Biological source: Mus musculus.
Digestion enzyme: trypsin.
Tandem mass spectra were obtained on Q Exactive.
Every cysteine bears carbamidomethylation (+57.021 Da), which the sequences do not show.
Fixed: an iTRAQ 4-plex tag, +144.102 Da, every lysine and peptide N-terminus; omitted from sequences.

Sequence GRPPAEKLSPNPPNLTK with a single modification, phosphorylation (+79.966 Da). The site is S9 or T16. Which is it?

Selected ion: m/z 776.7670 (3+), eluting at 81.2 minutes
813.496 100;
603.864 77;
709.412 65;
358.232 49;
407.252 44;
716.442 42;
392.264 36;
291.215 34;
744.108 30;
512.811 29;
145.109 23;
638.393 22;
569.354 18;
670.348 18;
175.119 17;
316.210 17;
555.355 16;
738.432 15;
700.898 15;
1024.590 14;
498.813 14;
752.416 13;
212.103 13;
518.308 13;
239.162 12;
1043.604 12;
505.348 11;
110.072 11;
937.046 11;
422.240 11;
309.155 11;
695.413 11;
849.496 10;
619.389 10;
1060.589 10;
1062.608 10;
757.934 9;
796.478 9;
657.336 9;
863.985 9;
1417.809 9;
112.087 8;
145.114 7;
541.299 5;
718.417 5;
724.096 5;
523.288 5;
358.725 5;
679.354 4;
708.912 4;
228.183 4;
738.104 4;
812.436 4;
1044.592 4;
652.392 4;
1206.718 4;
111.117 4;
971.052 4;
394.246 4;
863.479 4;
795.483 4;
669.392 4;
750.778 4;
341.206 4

GRPPAEKLS[+79.9663]PNPPNLTK, modified at S9. y6^2+ at 407.252, y5 at 716.442 and y6 at 813.496 can be matched with the modification on S9, but not with it on T16.

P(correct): 0.99
Annotated peaks: [(112.087, "imm. R-NH3"), (145.109, "tag ion"), (212.103, "PN internal"), (291.215, "y1"), (309.155, "PNP internal"), (341.206, "b2-NH3"), (358.232, "b2"), (358.725, "y5^2+"), (392.264, "y2"), (407.252, "y6^2+"), (422.240, "PPNL internal"), (505.348, "y3"), (512.811, "b7^2+"), (523.288, "PPNLT internal"), (569.354, "b8^2+"), (603.864, "b9-H3PO4^2+"), (619.389, "y4"), (652.392, "b10-H3PO4^2+"), (709.412, "b11-H3PO4^2+"), (716.442, "y5"), (744.108, "prec-H3PO4^3+"), (752.416, "b6"), (757.934, "b12-H3PO4^2+"), (795.483, "y6-H2O"), (813.496, "y6"), (863.479, "b14-H3PO4^2+"), (937.046, "y15-H3PO4^2+"), (1024.590, "y8"), (1206.718, "b9-H3PO4"), (1417.809, "b11-H3PO4")]